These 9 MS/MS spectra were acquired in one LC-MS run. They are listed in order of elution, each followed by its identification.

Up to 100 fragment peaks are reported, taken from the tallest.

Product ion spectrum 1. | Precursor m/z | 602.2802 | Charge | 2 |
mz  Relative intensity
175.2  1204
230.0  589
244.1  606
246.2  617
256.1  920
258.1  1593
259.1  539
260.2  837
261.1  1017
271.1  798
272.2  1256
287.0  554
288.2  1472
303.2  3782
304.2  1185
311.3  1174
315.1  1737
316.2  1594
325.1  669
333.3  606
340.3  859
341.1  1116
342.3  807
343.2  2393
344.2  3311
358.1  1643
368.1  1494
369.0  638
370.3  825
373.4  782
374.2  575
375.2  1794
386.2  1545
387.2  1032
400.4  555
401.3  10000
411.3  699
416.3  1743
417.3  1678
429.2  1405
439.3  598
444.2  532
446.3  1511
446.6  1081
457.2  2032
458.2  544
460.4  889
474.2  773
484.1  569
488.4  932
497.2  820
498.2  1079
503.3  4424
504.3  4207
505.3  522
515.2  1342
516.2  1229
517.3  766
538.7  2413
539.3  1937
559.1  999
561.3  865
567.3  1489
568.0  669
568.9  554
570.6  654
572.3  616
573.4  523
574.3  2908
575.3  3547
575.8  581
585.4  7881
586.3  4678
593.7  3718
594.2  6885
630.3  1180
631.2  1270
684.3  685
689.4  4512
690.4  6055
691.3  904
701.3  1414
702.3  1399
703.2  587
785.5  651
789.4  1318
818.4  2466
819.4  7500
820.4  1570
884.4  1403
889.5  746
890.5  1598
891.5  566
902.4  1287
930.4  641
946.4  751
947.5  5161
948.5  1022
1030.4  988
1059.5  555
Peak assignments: y6 at 689.4 | y4 at 503.3 | y2 at 303.2 | prec-18^2 at 593.7 | y5 at 574.3 | y7 at 818.4 | y3 at 416.3 | b4 at 315.1 | a5 at 358.1 | b3 at 258.1 | b5 at 386.2 | b5-18 at 368.1 | b8 at 701.3 | b6 at 515.2 | y1 at 175.2 | b7 at 630.3 | b6-18 at 497.2 | y9 at 946.4 | y8 at 889.5 | a3 at 230.0
Best match: AGEGAEDASIQR (confidence 99%)
Calculated mass: 1202.5527 Da; Share of listed intensity explained: 23%; Cleavages seen: 9 of 11; Protein: Late endosomal/lysosomal adaptor and MAPK and MTOR activator 5 (AB1Y20_008511, A0AB34ITR2); Species: Prymnesium parvum; Stretches of unproven order: A1-E3

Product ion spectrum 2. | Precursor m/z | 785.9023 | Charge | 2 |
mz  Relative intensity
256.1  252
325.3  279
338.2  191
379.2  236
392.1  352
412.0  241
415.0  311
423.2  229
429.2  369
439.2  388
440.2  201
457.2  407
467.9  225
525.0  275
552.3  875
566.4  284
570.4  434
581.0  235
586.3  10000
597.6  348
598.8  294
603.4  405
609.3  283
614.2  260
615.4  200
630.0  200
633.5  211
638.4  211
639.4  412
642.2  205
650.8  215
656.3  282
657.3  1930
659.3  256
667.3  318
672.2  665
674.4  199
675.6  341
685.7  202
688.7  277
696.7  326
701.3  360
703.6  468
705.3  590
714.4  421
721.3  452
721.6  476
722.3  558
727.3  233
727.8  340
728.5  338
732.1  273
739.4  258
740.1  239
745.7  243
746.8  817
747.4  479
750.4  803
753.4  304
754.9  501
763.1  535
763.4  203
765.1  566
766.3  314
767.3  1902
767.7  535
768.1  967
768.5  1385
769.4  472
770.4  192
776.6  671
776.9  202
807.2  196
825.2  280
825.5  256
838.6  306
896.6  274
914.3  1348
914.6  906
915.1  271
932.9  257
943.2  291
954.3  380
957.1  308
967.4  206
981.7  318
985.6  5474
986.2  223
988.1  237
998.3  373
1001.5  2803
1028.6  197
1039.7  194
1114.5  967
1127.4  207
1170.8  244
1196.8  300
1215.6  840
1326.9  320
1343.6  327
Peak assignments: y6 at 586.3 | b10 at 985.6 | y11 at 1001.5 | y7 or b6 at 657.3 | y9-18 at 767.3 | y10 or b9 at 914.3 | y12 at 1114.5 | b5-18 at 552.3 | y13 at 1215.6 | b5 at 570.4 | b4 at 457.2 | b4-18 at 439.2 | a4 at 429.2 | y4 at 392.1 | y8 at 728.5 | y14 at 1343.6 | b3-18 at 338.2
Best match: VQQTISEGAAPPGSTK (confidence 99%)
Calculated mass: 1569.7999 Da; Share of listed intensity explained: 50%; Cleavages seen: 7 of 15; Protein: Formin-like protein (AB1Y20_001360, A0AB34KBH9); Species: Prymnesium parvum; Stretches of unproven order: V1-Q2, S6-G8, G13-K16

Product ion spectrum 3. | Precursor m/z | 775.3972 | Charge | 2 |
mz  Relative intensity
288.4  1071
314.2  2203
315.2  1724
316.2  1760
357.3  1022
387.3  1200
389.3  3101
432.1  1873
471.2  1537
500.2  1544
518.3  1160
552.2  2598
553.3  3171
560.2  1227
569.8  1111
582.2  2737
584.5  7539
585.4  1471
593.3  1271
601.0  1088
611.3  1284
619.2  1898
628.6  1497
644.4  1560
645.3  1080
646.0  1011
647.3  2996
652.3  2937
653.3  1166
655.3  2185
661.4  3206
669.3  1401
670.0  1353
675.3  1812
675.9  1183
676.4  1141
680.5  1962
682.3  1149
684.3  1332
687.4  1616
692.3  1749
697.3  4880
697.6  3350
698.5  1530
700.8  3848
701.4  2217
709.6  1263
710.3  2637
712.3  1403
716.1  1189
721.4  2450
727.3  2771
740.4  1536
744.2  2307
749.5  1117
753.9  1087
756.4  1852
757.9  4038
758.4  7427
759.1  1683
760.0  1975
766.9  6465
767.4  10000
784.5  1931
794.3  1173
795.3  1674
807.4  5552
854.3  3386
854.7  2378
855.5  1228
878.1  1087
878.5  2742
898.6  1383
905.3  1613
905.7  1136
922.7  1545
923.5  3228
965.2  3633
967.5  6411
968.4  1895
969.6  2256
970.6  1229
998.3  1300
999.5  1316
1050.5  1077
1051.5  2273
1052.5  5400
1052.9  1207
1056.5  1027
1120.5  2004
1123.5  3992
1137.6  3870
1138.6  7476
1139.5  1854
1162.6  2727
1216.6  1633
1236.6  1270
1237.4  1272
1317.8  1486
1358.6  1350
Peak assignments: prec-17^2 at 767.4 | y9 at 1137.6 | y3 at 389.3 | y4 at 552.2 | b3 at 314.2 | y5 at 680.5 | b7 at 756.4 | b5 at 500.2 | b6-17 at 611.3 | y10 at 1236.6 | y6 at 794.3 | y8 at 1050.5 | y2 at 288.4
Best match: AELVSQQNQYTIR (confidence 90%)
Calculated mass: 1548.7896 Da; Share of listed intensity explained: 14%; Cleavages seen: 8 of 12; Protein: Dynein heavy chain (AB1Y20_010554, A0AB34ISL0); Species: Prymnesium parvum; Stretches of unproven order: A1-L3, I12-R13

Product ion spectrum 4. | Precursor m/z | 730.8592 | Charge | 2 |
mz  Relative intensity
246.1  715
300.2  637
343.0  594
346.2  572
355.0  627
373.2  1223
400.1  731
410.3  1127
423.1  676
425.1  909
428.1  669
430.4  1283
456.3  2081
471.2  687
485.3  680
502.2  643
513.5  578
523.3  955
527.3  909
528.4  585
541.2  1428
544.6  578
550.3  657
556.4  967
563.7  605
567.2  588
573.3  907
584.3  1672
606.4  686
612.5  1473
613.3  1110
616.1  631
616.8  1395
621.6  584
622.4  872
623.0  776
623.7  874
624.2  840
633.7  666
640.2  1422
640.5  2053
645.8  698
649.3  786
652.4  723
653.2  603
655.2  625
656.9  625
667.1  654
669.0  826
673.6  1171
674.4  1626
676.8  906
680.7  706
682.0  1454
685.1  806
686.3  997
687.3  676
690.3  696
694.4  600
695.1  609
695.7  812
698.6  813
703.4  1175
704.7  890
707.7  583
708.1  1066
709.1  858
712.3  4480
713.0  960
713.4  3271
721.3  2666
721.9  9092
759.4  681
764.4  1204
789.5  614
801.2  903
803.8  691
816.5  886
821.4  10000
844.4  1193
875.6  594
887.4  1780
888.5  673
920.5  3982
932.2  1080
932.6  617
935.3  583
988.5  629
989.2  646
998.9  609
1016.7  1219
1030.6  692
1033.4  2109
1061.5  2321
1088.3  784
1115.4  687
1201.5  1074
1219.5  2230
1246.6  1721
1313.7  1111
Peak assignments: y7 at 821.4 | prec-18^2 at 721.9 | y8 at 920.5 | y9 at 1033.4 | b7 at 640.5 | y13^2 at 674.4 | b6 at 541.2 | y6 at 764.4 | b5-18 at 410.3 | b6-18 at 523.3 | b7-18 at 622.4 | y5 at 649.3 | a5 at 400.1 | y12^2 at 645.8 | b5 at 428.1 | b3 at 300.2
Best match: LGEGALVGDC(+57.02)TVNR (confidence 99%)
Calculated mass: 1459.7089 Da; Share of listed intensity explained: 31%; Cleavages seen: 8 of 13; Protein: Uncharacterized protein (AB1Y20_011194, A0AB34INW5); Species: Prymnesium parvum; Stretches of unproven order: G4-A5, C10-R14

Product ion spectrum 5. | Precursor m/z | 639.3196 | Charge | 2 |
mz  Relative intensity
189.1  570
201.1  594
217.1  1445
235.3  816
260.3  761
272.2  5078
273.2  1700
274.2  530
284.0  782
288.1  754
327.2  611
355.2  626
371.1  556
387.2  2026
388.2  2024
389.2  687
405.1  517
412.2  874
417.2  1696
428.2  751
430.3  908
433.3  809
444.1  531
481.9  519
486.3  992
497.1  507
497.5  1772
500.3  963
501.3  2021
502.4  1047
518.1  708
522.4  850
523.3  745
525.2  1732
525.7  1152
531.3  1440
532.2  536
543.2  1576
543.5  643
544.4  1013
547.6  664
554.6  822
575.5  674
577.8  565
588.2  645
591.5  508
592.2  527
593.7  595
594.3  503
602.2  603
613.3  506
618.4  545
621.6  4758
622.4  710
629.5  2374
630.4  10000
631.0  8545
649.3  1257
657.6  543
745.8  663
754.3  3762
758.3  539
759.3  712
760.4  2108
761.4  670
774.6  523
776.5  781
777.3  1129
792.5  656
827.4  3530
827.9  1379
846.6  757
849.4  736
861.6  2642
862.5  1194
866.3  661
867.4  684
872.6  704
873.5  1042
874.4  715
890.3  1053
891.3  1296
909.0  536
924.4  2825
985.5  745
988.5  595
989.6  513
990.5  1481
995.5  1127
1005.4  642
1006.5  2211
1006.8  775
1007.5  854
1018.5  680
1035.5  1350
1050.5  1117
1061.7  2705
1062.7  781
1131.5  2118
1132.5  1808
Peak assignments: prec-18^2 at 630.4 | y9 at 1061.7 | y7 at 861.6 | y5 at 629.5 | b10 at 1131.5 | y6 at 760.4 | y4 at 501.3 | b10 isotope at 1132.5 | b4 at 417.2 | y8 at 990.5 | b2 at 217.1 | y9^2 at 531.3 | b6 at 649.3 | y7 isotope at 862.5 | b7 at 777.3 | b8 at 890.3 | b8-17 at 873.5 | y9 isotope at 1062.7 | y2 at 260.3 | b3 at 288.1 | b8-17 isotope at 874.4 | b7-18 at 759.3 | b5 at 518.1 | b9 at 1018.5 | y6 isotope at 761.4 | a2 at 189.1
Best match: SEAETMQLQLK (confidence 99%)
Calculated mass: 1276.6333 Da; Share of listed intensity explained: 34%; Cleavages seen: 9 of 10; Protein: PH domain-containing protein (AB1Y20_002775, A0AB34JCS0); Species: Prymnesium parvum; Stretches of unproven order: S1-E2

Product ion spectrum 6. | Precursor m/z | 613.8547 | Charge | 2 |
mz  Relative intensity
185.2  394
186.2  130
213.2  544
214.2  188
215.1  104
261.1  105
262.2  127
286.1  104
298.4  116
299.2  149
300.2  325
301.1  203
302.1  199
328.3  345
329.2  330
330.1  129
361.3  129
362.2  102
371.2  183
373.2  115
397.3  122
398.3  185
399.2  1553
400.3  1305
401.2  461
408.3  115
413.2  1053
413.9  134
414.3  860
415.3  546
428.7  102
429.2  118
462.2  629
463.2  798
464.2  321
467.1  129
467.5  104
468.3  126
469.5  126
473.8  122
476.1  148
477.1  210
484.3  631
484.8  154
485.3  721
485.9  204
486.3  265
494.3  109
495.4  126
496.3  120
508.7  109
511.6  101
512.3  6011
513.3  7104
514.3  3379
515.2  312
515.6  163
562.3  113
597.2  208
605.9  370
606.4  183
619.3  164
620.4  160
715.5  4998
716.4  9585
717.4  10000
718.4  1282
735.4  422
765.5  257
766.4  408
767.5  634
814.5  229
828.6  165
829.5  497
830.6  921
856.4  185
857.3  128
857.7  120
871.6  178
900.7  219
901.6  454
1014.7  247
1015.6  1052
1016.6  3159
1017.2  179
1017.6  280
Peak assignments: b5 at 512.3 | y7 at 715.5 | b4 at 399.2 | a5 at 484.3 | y4 at 462.2 | b2 at 213.2 | a2 at 185.2 | b3 at 328.3 | a3 at 300.2 | b8 at 765.5 | y10 at 1014.7
Best match: IVDALPGVTVSR (confidence 99%)
Calculated mass: 1225.7030 Da; Share of listed intensity explained: 23%; Cleavages seen: 5 of 11; Protein: Large ribosomal subunit protein uL6 alpha-beta domain-containing protein (AB1Y20_003292, A0AB34JEE3); Species: Prymnesium parvum; Stretches of unproven order: I1-V2, P6-V8, T9-R12

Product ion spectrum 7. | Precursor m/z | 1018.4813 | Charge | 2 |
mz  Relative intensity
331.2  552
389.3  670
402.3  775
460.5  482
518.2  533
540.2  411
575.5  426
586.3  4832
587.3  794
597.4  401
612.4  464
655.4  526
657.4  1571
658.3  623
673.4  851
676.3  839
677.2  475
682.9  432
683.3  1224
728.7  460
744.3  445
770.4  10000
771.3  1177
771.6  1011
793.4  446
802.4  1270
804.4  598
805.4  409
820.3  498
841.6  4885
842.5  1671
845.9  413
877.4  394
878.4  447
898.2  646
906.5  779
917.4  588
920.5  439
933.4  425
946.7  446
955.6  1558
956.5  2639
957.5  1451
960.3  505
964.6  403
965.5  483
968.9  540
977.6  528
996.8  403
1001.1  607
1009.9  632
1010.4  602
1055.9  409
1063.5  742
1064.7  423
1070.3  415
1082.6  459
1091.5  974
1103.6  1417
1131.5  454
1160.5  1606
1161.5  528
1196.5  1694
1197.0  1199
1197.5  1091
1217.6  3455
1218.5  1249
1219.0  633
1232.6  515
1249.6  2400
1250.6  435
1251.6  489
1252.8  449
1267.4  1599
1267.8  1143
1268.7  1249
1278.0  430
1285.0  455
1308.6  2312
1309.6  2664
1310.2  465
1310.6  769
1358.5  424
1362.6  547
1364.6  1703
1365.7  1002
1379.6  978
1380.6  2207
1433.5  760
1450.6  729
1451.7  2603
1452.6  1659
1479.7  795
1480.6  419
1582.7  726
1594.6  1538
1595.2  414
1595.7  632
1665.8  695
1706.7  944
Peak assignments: b5 at 586.3 | y12 at 1308.6 | b6 at 657.4 | a11 at 1103.6 | y13 at 1379.6 | y10 at 1091.5 | y6 at 676.3 | b5 isotope at 587.3 | y14 at 1450.6 | y3 at 389.3 | y7 at 804.4 | y13-17 at 1362.6 | b12 at 1232.6 | y11 at 1251.6 | y6 isotope at 677.2 | b11 at 1131.5 | y11 isotope at 1252.8
Best match: VLLEMAAGC(+57.02)DATQTDALEK (confidence 90%)
Calculated mass: 2034.9602 Da; Share of listed intensity explained: 18%; Cleavages seen: 9 of 18; Protein: Aminopeptidase N (AB1Y20_008908, A0AB34K2L6); Species: Prymnesium parvum; Stretches of unproven order: V1-M5, D10-A11, T14-A16, L17-K19

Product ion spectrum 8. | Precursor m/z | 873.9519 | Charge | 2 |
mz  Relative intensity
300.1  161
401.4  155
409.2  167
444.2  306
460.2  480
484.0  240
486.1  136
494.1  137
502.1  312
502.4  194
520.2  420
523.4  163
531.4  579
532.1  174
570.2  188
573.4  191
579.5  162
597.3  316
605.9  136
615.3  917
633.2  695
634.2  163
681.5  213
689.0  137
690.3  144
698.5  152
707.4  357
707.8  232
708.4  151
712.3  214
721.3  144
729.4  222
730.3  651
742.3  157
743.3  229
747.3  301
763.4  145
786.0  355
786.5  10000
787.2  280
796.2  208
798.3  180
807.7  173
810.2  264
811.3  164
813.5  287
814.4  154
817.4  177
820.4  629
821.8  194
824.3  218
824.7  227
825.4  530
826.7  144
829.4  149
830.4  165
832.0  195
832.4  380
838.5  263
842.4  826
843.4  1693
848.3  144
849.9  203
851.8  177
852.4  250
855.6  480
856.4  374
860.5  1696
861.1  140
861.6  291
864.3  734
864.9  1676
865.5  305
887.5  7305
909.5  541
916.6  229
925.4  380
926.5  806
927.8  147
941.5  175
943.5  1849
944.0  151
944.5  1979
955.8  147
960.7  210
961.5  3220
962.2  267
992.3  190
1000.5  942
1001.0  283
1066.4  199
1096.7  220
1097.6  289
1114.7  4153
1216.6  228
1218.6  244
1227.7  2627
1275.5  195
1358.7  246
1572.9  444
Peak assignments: y8 at 786.5 | y9 at 887.5 | y11 at 1114.7 | b9 at 961.5 | y12 at 1227.7 | b9-17 at 944.5 | b9-18 at 943.5 | b8 at 860.5 | b8-17 at 843.4 | prec-18^2 at 864.9 | y10 at 1000.5 | b6-18 at 615.3 | b8-18 at 842.4 | b6 at 633.2 | b7-17 at 730.3 | y5 at 531.4 | y4 at 460.2 | b16 at 1572.9 | b5 at 520.2 | a8 at 832.4 | b7 at 747.3 | y11-17 at 1097.6 | y13 at 1358.7 | b12 at 1216.6 | b7-18 at 729.4 | y11-18 at 1096.7 | b6 isotope at 634.2
Best match: GETTMINLTPSAATLAR (confidence 99%)
Calculated mass: 1745.8982 Da; Share of listed intensity explained: 71%; Cleavages seen: 9 of 16; Protein: Calmodulin (AB1Y20_001329, A0AB34KD48); Species: Prymnesium parvum; Stretches of unproven order: G1-T4, P10-A12, T14-A16

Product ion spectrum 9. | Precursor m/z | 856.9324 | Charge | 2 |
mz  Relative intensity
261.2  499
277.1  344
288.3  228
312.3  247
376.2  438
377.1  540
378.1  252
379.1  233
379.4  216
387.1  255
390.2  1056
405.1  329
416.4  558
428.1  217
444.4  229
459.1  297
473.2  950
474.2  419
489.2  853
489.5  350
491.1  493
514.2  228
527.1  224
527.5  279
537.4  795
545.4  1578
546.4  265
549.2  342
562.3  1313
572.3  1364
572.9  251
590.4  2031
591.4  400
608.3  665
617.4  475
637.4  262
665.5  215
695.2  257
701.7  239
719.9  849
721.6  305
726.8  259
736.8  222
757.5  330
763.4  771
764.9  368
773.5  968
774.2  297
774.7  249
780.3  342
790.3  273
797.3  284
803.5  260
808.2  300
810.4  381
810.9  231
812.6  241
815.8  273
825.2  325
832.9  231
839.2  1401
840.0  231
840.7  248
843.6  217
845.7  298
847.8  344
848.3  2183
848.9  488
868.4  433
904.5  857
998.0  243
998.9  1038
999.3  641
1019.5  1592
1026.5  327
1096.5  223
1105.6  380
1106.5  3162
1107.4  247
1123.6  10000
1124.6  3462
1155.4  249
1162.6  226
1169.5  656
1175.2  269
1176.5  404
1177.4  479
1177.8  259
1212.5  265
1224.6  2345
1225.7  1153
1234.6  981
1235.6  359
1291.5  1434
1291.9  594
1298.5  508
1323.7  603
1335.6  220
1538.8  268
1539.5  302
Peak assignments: y11 at 1123.6 | y11 isotope at 1124.6 | y11-17 at 1106.5 | y12 at 1224.6 | prec-18^2 at 848.3 | b5 at 590.4 | b5-18 at 572.3 | a5 or y11^2 at 562.3 | y12 isotope at 1225.7 | b3 at 390.2 | b4 at 489.2 | y5 at 537.4 | y6 at 608.3 | y13 at 1323.7 | b2 at 261.2 | y8 at 868.4 | b11 at 1176.5 | y10 at 1026.5 | y7 at 721.6 | b15 at 1538.8 | y11-17 isotope at 1107.4
Best match: LFEVTPGTM(+15.99)LATGGFR (confidence 99%)
Calculated mass: 1711.8603 Da; Share of listed intensity explained: 50%; Cleavages seen: 10 of 15; Stretches of unproven order: L1-F2, G7-T8, T12-F15

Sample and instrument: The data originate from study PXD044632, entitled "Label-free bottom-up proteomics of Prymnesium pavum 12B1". Material from Prymnesium parvum was analysed. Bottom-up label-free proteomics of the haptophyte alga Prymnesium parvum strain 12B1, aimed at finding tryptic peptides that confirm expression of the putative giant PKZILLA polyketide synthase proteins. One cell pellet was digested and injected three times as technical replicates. Digestion was done with trypsin. Instrument used: Orbitrap Fusion. Fragmentation used: CID. Fragment tolerance: 0.5 m/z.